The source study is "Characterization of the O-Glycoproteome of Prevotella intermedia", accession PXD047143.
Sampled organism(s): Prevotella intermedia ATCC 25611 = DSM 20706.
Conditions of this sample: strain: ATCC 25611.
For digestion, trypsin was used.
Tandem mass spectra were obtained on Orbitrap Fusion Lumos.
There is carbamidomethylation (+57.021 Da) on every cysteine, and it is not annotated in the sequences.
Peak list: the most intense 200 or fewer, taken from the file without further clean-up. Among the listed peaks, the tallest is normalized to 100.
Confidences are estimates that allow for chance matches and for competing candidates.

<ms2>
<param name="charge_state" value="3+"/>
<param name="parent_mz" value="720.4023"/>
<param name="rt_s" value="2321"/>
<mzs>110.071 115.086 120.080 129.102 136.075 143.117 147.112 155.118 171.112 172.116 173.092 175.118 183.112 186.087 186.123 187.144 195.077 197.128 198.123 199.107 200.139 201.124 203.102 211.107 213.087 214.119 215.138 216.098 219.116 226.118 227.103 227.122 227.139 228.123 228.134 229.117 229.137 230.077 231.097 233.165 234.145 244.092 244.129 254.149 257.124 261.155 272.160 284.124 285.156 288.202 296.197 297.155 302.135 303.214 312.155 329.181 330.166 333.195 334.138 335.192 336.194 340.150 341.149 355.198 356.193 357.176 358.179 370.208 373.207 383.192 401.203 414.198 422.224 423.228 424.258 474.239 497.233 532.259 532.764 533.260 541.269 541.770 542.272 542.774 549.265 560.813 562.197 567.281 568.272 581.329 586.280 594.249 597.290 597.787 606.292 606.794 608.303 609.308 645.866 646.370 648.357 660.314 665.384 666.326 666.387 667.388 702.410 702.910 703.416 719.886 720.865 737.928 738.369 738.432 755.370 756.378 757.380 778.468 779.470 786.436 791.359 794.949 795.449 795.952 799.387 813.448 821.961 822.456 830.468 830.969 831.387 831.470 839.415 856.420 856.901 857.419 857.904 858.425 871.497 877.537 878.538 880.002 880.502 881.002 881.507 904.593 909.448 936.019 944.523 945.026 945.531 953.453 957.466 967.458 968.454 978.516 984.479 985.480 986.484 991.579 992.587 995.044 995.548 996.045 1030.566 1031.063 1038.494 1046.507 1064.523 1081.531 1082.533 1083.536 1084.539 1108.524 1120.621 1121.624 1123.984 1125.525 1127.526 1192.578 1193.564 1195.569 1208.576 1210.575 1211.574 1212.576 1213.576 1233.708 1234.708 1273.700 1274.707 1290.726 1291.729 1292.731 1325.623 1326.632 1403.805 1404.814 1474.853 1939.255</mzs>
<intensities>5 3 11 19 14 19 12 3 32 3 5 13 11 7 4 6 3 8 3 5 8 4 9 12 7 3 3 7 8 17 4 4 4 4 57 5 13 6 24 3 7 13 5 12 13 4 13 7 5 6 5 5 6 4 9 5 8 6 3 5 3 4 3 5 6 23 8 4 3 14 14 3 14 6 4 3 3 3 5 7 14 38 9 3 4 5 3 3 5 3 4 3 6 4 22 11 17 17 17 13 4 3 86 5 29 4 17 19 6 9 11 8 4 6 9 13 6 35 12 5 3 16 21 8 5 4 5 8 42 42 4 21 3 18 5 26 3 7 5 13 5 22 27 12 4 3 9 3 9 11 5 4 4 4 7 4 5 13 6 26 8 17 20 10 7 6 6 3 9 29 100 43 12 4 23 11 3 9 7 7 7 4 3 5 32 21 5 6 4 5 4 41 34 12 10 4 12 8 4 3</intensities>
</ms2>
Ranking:
#1 VATEVANAIGLENVLPQHKR - 0.99
Monoisotopic mass: 2158.1859 Da
Matched intensity: 48%
Backbone bonds with an ion: 17 of 19
Protein: Ribosomal RNA small subunit methyltransferase G (rsmG, A0A2G8I8A8)
Position in protein: 103-122
Species: Prevotella intermedia
Measured neutral mass: 2158.185 Da
Order not fixed by the main ion series: P16-H18
Peak identities: 665.384 (y5); 830.468 (y15²⁺); 830.969 (y15²⁺+i); 1290.726 (y11); 778.468 (y6); 1291.729 (y11+i); 171.112 (b2); 666.387 (y5+i); 880.502 (y16²⁺+i); 991.579 (y8); 357.176 (internal LEN); 1120.621 (y9); 880.002 (y16²⁺); 795.449 (y14²⁺+i); 831.470 (y15²⁺+2i); 995.548 (y18²⁺+i); 143.117 (a2); 702.910 (y12²⁺+i); 645.866 (y11²⁺); 702.410 (y12²⁺); 995.044 (y18²⁺); 794.949 (y14²⁺); 401.203 (b4); 383.192 (b4-H2O); 257.124 (internal ANA); 272.160 (b3); 646.370 (y11²⁺+i); 175.118 (y1); 877.537 (y7); 254.149 (b3-H2O); 1292.731 (y11+2i); 1403.805 (y12); 881.002 (y16²⁺+2i); 779.470 (y6+i); 1121.624 (y9+i); 945.026 (y17²⁺+i); 996.045 (y18²⁺+2i); 312.155 (internal TEV-H2O); 944.523 (y17²⁺); 358.179 (internal LEN+i); 1404.814 (y12+i); 330.166 (internal TEV); 822.456 (y15-NH3²⁺+i); 992.587 (y8+i); 795.952 (y14²⁺+2i); 737.928 (y13²⁺); 1030.566 (y19²⁺); 284.124 (internal ATE-H2O); 703.416 (y12²⁺+2i); 356.193 (internal VANA); 302.135 (internal ATE); 738.432 (y13²⁺+i); 1031.063 (y19²⁺+i); 333.195 (y5²⁺); 1233.708 (y10); 786.436 (y14-NH3²⁺); 945.531 (y17²⁺+2i); 821.961 (y15-NH3²⁺); 878.538 (y7+i); 110.071 (Imm-H); 285.156 (internal VAN); 1273.700 (y11-NH3); 560.813 (y9²⁺); 1234.708 (y10+i); 1274.707 (y11-NH3+i); 667.388 (y5+2i); 881.507 (y16²⁺+3i); 1474.853 (y13); 303.214 (y2); 648.357 (y5-NH3); 370.208 (internal ANAI); 424.258 (internal NVLP); 414.198 (internal EVAN); 172.116 (b2+i); 373.207 (a4)